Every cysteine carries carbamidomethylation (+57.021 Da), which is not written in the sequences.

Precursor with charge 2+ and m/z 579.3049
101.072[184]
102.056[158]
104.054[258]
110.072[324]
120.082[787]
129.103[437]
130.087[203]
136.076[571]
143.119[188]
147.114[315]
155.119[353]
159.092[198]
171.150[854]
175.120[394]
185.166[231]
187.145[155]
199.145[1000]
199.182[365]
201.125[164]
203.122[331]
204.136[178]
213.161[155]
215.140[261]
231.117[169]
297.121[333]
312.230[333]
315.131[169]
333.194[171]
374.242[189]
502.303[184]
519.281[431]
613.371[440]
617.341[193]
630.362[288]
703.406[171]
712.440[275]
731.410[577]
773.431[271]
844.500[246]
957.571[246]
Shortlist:
1. EANMVVEIPR (90%)
Modified residues: none
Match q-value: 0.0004
Protein: inorganic diphosphatase (CAALFM_C109440WA, Q5APF8)
Residues: 84-93
Observed mass: 1156.595 Da
Order not fixed by the main ion series: E1-N3, V6-P9
Peaks accounted for:
101.072[184] (?)
102.056[158] (a1)
104.054[258] (imm(M))
110.072[324] (?)
120.082[787] (?)
129.103[437] (?)
130.087[203] (?)
136.076[571] (?)
143.119[188] (?)
147.114[315] (?)
155.119[353] (?)
159.092[198] (?)
171.150[854] (?)
175.120[394] (y1)
185.166[231] (?)
187.145[155] (?)
199.145[1000] (?)
199.182[365] (?)
201.125[164] (?)
203.122[331] (?)
204.136[178] (?)
213.161[155] (?)
215.140[261] (?)
231.117[169] (?)
297.121[333] (b3-18)
312.230[333] (?)
315.131[169] (b3)
333.194[171] (?)
374.242[189] (?)
502.303[184] (?)
519.281[431] (?)
613.371[440] (y5)
617.341[193] (?)
630.362[288] (?)
703.406[171] (?)
712.440[275] (y6)
731.410[577] (?)
773.431[271] (?)
844.500[246] (?)
957.571[246] (?)

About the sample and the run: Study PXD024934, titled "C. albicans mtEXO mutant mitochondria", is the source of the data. The sample comes from Candida albicans. Recorded for this sample: material: isolated mitochondria; extract: FASP trypsin digest. Proteins were digested with trypsin. Fragmentation: HCD; instrument: LTQ Orbitrap Elite.